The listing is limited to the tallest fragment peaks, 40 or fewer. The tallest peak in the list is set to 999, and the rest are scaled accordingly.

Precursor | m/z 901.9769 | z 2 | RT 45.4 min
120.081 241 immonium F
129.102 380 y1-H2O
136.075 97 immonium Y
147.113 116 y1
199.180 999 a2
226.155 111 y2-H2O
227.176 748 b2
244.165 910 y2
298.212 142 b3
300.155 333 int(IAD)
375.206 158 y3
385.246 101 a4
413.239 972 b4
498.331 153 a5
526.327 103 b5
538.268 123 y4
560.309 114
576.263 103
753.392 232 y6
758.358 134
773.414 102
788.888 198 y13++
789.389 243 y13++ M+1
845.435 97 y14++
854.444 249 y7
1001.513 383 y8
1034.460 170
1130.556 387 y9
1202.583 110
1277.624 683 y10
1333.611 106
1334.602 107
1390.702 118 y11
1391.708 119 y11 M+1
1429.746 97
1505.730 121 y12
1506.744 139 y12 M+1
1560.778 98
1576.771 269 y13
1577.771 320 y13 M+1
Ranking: {"IIADIFEFTSKYMPK": "99%"}
Modified residues: none
Formula: C86H131N17O23S
Precursor error: +3.8 ppm
Matched intensity: 89%
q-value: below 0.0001
Taxon: Akkermansia muciniphila
Order not fixed by the main ion series: S10-K11

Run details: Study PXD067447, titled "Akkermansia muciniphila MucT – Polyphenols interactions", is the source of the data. Organism: Akkermansia muciniphila ATCC BAA-835. The sample: strain: MucT (ATCC BAA-835); material: cells; medium: basal medium; treatment: vehicle control; time: 21 h. Protein cleavage by trypsin. MS2 spectra: HCD, acquired on Orbitrap Exploris 480.